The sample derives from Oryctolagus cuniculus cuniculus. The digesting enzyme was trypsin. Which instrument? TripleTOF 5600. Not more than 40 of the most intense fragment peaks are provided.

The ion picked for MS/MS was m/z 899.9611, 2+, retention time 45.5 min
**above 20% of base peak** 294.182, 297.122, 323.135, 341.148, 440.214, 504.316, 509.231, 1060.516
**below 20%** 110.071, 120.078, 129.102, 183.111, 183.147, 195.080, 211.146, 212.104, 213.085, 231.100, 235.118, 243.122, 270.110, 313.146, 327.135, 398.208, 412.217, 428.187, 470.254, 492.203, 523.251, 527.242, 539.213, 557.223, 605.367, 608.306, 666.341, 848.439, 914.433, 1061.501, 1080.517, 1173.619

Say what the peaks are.
| m/z | ion |
|---|---|
| 294.18 | y2+ +FK |
| 504.32 | y4+ +PL |
| 605.37 | y5+ +T |
| 848.44 | y8+ +GGE |
| 1060.52 | y10+ +PD |
| 1173.62 | y11+ +L |
| 213.09 | b2+ +[-17.0265]-QT |
| 341.15 | b3+ +Q |
| 440.21 | b4+ +V |
| 527.24 | b5+ +S |
| 129.10 | y1-H2O+ |
| 195.08 | b2-H2O+ |
| 323.14 | b3-H2O+ |
| 509.23 | b5-H2O+ |
| 608.31 | b6-H2O+ |
| 313.15 | a3+ |
| 412.22 | a4+ |
| 183.15 | int LP-CO |
| 211.15 | int LP |
| 270.11 | int PDG |
| 557.22 | int PDGGET |

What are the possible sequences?
[-17.0265]-QTQVSVLPDGGETPLFK
Certainty: firm, 99%

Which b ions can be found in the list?
b2, b3, b4 and b5.

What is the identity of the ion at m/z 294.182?
m/z 294.182 = y2+; the last 2 residues (FK), charge 1+.

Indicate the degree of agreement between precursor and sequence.
The calculated m/z comes out at 899.9647, for an error of -4.0 ppm.